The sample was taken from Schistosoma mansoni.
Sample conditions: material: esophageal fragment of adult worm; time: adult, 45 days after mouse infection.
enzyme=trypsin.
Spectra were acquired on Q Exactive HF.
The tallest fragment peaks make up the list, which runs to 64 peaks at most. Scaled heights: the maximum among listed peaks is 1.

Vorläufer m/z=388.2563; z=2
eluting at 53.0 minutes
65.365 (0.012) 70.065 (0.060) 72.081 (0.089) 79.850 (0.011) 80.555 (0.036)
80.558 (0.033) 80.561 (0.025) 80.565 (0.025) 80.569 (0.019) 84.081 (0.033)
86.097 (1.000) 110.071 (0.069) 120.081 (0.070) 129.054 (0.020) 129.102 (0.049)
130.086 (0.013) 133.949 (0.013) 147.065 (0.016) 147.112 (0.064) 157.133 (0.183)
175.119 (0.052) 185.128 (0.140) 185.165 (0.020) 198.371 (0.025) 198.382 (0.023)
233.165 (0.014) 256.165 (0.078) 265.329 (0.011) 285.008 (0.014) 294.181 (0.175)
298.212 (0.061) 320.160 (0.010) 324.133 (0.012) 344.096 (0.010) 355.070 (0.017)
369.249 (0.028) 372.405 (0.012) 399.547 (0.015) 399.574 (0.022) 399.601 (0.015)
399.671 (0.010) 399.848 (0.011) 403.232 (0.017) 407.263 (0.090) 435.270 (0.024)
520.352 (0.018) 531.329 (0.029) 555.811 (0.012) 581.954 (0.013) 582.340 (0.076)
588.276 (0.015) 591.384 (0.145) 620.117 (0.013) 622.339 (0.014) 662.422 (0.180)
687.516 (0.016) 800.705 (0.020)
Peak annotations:
m/z 147.112: y1+
m/z 294.181: y2+
m/z 407.263: y3+
m/z 520.352: y4+
m/z 591.384: y5+
m/z 662.422: y6+
m/z 185.128: b2+
m/z 256.165: b3+
m/z 369.249: b4+
m/z 129.102: y1-H2O+
m/z 130.086: y1-NH3+
m/z 157.133: a2+
m/z 298.212: internal ALL
m/z 84.081: immonium K-NH3
m/z 86.097: immonium L/I
m/z 120.081: immonium F
Sequences that fit:
1) LAALLFK: firm
Mods: none | Molecular formula: C39H66N8O8 | Error: -3.0 ppm | From protein: Clathrin heavy chain (A0A3Q0KQD5) | Position in protein: 1513-1519 | Order not fixed by the main ion series: none